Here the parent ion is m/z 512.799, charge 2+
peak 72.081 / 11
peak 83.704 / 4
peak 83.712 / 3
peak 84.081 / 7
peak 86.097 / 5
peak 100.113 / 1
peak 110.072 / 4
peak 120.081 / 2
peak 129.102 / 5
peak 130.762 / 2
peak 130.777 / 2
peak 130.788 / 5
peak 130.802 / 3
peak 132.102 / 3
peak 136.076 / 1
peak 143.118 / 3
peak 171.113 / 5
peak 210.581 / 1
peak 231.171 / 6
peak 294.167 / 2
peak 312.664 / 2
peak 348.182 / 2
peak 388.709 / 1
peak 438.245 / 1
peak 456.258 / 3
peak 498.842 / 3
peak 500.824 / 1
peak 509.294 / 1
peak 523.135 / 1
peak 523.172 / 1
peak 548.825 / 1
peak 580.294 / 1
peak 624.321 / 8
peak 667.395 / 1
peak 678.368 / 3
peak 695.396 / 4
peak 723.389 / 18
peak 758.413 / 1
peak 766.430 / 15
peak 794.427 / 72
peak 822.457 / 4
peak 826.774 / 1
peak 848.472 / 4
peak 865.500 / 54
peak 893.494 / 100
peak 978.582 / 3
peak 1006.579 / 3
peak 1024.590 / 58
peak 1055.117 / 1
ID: HRSKDVAVI - firm
Elemental formula: C44H77N15O13
Matched intensity: 85%
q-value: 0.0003
Taxon: Homo sapiens
Observed mass: 1023.583 Da
Marked peaks:
mz,ion
72.081,imm V
84.081,imm K-NH3
86.097,imm L/I
110.072,imm H
132.102,y1
143.118,internal-VA-CO
171.113,internal-VA
231.171,y2
294.167,b2
312.664,b5++
388.709,b7-H2O++
438.245,b8-H2O++
509.294,b4
624.321,b5
695.396,a6
723.389,b6
766.430,a7
794.427,b7
865.500,a8
893.494,b8
1024.590,prec

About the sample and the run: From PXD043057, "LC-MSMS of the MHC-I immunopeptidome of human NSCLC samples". The sample was prepared from Homo sapiens. The sample: material: lung tumor tissue; clinical group: non-small cell lung carcinoma; extract: MHC class I immunoprecipitation (W6/32), eluted peptides. The peptides were analyzed without enzymatic digestion. The spectra were recorded on orbitrap.